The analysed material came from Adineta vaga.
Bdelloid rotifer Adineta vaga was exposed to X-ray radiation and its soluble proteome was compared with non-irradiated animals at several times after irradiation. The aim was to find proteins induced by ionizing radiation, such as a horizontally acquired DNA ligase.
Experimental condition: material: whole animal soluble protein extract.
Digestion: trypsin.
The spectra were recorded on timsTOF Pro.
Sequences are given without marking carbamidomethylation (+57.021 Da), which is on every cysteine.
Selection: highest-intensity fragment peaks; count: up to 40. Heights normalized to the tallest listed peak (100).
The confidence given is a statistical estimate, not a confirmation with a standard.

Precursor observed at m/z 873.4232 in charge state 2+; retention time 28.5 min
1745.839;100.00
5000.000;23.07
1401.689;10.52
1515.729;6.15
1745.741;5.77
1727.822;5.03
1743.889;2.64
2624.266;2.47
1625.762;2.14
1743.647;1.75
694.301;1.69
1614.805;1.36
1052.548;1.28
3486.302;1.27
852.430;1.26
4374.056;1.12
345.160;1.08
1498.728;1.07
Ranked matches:
- MVNPDHSVTTTTTVDK 0.90
Mods: none | Chemical formula: C72H120N20O28S | Monoisotopic mass: 1744.8302 Da | Mass error: +1.0 ppm | Cleavages seen: 4 of 15 | Observed mass: 1744.832 Da | Residues the ladder does not order: P4-H6, S7-K16
Ions assigned:
b3: 345.160
b6: 694.301
y10: 1052.548
y13: 1401.689
y14: 1515.729
y15: 1614.805
precursor: 1745.839